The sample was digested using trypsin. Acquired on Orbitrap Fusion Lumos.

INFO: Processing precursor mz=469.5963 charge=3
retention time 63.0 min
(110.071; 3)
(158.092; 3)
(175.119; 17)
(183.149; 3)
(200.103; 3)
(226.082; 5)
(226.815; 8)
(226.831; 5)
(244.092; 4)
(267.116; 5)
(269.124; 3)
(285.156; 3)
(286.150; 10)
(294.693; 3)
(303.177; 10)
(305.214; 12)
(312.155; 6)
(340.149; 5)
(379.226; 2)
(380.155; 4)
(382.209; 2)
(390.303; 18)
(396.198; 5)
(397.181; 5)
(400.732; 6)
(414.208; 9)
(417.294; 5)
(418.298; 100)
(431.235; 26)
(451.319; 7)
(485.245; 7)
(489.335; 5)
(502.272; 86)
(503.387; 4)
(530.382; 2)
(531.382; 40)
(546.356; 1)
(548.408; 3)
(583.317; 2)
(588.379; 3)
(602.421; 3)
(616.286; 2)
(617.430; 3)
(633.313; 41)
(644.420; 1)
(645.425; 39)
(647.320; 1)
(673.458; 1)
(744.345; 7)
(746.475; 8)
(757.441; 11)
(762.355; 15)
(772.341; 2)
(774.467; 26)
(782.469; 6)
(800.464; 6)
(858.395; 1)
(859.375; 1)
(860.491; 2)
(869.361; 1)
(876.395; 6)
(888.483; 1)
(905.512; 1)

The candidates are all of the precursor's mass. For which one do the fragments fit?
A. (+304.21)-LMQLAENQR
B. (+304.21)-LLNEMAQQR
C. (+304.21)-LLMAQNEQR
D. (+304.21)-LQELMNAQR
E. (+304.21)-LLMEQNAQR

B - (+304.21)-LLNEMAQQR. The b and y ions that match come to 3 for A, 12 for B, 5 for C, 4 for D and 5 for E.

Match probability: 99%
Assigned peaks:
m/z 175.119: y1+
m/z 303.177: y2+
m/z 431.235: y3+
m/z 502.272: y4+
m/z 633.313: y5+
m/z 762.355: y6+
m/z 876.395: y7+
m/z 418.298: b1+
m/z 531.382: b2+
m/z 645.425: b3+
m/z 774.467: b4+
m/z 905.512: b5+
m/z 158.092: y1-NH3+
m/z 286.150: y2-NH3+
m/z 414.208: y3-NH3+
m/z 485.245: y4-NH3+
m/z 616.286: y5-NH3+
m/z 744.345: y6-H2O+
m/z 858.395: y7-H2O+
m/z 859.375: y7-NH3+
m/z 757.441: b4-NH3+
m/z 888.483: b5-NH3+
m/z 390.303: a1+
m/z 503.387: a2+
m/z 617.430: a3+
m/z 746.475: a4+
m/z 200.103: AQ internal
m/z 226.082: NE-H2O internal
m/z 244.092: NE internal
m/z 305.214: tag ion